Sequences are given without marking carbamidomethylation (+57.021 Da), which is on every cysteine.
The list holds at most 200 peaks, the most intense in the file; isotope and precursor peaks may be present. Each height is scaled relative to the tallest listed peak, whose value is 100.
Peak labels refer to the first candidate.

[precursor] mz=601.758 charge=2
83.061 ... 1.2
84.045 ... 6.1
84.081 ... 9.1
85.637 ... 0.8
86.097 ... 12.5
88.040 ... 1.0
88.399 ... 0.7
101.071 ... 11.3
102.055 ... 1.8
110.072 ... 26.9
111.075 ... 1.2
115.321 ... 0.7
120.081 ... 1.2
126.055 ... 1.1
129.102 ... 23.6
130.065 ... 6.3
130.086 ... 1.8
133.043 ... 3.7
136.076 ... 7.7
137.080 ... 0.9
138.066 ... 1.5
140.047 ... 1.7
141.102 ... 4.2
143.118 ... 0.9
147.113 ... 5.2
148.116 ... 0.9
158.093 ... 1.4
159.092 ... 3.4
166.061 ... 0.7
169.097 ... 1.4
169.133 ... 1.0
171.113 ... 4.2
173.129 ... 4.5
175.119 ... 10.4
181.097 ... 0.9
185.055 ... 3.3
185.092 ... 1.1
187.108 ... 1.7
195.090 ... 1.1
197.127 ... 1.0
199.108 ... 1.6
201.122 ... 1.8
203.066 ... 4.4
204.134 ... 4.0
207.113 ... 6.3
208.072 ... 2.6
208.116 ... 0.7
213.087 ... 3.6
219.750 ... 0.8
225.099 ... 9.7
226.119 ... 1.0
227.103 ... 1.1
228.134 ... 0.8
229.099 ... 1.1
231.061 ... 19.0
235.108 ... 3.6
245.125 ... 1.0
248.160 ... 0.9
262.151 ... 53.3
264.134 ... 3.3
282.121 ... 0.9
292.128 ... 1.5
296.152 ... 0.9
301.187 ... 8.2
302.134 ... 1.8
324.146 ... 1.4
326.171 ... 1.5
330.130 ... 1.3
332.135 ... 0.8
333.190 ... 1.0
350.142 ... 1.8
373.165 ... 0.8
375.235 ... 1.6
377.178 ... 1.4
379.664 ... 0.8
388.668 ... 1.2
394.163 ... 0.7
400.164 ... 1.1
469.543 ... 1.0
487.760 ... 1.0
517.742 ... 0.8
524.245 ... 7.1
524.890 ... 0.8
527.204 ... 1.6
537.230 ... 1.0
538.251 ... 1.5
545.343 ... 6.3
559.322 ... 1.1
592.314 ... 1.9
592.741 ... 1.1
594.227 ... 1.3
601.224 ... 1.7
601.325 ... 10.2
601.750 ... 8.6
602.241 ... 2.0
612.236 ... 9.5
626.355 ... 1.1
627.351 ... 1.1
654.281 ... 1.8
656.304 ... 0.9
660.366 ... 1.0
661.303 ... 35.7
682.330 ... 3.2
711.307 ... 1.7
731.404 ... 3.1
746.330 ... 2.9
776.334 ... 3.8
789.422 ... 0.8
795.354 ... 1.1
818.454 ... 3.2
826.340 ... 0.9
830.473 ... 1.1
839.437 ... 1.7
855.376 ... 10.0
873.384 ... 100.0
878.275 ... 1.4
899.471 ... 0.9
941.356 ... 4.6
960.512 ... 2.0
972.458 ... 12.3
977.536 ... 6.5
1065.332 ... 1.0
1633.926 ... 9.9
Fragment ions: 175.119 is y1 | 262.151 is y2 | 377.178 is y3 | 524.245 is y4 | 661.303 is y5 | 776.334 is y6 | 388.668 is y6 2+ | 873.384 is y7 | 972.458 is y8 | 231.061 is b2 | 330.130 is b3 | 826.340 is b7 | 941.356 is b8 | 158.093 is y1-NH3 | 245.125 is y2-NH3 | 379.664 is y6-H2O 2+ | 855.376 is y7-H2O | 88.040 is a1 | 203.066 is a2 | 302.134 is a3 | 169.133 is int(VP-CO) | 185.092 is int(PD-CO) | 197.127 is int(VP) | 213.087 is int(PD) | 400.164 is int(DHF) | 110.072 is imm. H | 120.081 is imm. F | 111.075 is imm. H 13C
Match: DDVPDHFDSR (99%)
PTMs: none; Share of listed intensity explained: 52%; Protein's organism: Nematostella vectensis; Order not shown by the fragments: none

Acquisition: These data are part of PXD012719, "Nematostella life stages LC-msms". Origin (species): Nematostella vectensis. The protease used was trypsin. MS instrument: Q Exactive. Peaks come from MaxQuant's processed lists, in which most multiply charged fragments are given as 1+.